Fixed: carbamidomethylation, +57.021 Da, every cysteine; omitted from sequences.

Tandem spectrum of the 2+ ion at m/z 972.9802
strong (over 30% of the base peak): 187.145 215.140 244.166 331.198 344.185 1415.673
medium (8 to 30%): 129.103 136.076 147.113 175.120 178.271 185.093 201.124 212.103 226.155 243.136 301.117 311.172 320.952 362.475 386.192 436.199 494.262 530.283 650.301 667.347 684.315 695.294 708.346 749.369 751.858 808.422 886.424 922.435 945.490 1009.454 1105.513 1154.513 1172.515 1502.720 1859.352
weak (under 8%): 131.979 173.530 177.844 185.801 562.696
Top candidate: TLEVSPNVCHSNIYSPK (0.99)
Mass error: +2.4 ppm; Matched intensity: 71%; Cleavages seen: 11 of 16; Protein match: B-cell lymphoma 6 protein (BCL6, P41182); Termini: one end was not made by the enzyme; Stretches of unproven order: T1-L2, P6-V8, S11-I13
Peaks accounted for: {"129.103": "y1-18", "136.076": "immonium Y", "147.113": "y1", "185.093": "int SP", "187.145": "a2", "212.103": "int PN", "215.140": "b2", "226.155": "y2-18", "243.136": "int LE", "244.166": "y2", "311.172": "int PNV", "331.198": "y3", "344.185": "b3", "494.262": "y4", "530.283": "b5", "695.294": "int PNVCHS", "708.346": "y12^2+", "751.858": "y13^2+", "808.422": "y7", "945.490": "y8", "1105.513": "y9", "1415.673": "y12", "1502.720": "y13"}

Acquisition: The sample analysed here came from Homo sapiens. Experimental condition: material: BCL6 immunocomplex gel band; extract: BCL6 immunoprecipitation, in-gel trypsin digest; treatment: bait: BCL6. For digestion, trypsin was used. Recorded with HCD fragmentation (instrument: Orbitrap Fusion Lumos).